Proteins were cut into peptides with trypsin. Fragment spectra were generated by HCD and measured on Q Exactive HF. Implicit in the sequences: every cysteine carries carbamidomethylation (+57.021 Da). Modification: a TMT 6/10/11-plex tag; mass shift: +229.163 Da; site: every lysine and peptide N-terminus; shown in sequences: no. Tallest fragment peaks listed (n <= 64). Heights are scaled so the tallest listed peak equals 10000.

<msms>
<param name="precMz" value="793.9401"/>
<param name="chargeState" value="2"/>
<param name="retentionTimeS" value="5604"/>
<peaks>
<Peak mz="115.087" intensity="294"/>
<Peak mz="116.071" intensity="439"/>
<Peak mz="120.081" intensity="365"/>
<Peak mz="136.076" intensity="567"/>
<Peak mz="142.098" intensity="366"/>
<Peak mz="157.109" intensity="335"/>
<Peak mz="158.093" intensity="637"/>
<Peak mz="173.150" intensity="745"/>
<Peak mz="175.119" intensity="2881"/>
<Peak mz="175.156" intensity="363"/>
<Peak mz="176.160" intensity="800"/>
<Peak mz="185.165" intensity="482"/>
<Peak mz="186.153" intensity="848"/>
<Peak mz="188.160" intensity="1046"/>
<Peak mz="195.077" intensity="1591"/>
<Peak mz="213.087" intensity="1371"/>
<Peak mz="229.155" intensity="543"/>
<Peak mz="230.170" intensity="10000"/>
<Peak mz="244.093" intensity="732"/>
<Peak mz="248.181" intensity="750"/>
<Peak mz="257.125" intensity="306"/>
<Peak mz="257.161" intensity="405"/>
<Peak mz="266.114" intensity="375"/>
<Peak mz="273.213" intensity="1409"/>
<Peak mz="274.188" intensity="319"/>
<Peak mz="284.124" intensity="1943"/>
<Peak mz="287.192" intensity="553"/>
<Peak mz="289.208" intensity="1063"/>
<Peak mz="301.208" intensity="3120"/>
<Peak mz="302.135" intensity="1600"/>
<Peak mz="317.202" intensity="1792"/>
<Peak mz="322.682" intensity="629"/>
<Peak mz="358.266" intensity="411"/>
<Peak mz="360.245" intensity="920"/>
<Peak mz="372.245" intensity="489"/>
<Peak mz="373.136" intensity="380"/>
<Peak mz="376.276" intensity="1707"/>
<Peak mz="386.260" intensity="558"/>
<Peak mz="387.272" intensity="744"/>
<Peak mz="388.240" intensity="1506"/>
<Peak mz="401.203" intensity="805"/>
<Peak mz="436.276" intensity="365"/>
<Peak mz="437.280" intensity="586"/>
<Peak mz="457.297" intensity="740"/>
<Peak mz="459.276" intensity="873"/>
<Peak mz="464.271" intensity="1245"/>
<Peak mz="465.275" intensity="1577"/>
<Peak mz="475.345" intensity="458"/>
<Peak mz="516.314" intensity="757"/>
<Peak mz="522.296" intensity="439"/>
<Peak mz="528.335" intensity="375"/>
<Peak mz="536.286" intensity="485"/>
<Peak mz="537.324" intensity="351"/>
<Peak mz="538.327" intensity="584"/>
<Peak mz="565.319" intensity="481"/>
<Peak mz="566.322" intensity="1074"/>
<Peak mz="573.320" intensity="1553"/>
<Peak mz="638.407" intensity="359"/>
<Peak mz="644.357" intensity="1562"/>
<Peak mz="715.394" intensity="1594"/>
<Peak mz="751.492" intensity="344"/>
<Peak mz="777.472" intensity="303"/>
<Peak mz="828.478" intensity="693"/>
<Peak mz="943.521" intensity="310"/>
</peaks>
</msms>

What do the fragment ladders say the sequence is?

Converting the precursor at m/z 793.9401 (2+) to neutral mass gives 1585.866 Da.

y series (read from the C-terminus; start 19.018, water plus a proton):
y1 175.119: +156.101 = R
y2 274.188: +99.069 = V
y3 387.272: +113.084 = L/I
y4 516.314: +129.042 = E
y 943.521: +427.207 = unidentified residues
From the last y ion up to MH+: 643.35 = unidentified residues

b ladder as read from the N-terminus, with a proton (1.007) as the base:
b1 317.202: +316.195 = S with the terminal +229.16
b2 388.240: +71.038 = A
b3 459.276: +71.036 = A
b4 573.320: +114.044 = N
b5 644.357: +71.037 = A
b6 715.394: +71.037 = A
b7 828.478: +113.084 = L/I

Across the two ladders, b 828.478 to the complement of y 516.314: 243.09 = maybe D + Q, or E + N, or G + W; order not shown

Putting the steps together: SAANAAL[243.09]ELVR. This is not a full sequence. L stands for leucine or isoleucine, which have the same mass.

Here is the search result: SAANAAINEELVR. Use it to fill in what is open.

Gap 243.09 -> NE (243.086)
The whole peptide comes to 1585.863 Da, against 1585.866 measured.

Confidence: 0.99
Interpreted peaks:
157.109	y(1)-H2O
158.093	y(1)-NH3
175.119	y(1)
230.170	whole tag
257.125	internal AAN
257.161	y(2)-NH3
274.188	y(2)
289.208	a(1)
317.202	b(1)
360.245	a(2)
373.136	internal NEE
387.272	y(3)
388.240	b(2)
459.276	b(3)
516.314	y(4)
573.320	b(4)
644.357	b(5)
715.394	b(6)
828.478	b(7)
943.521	y(8)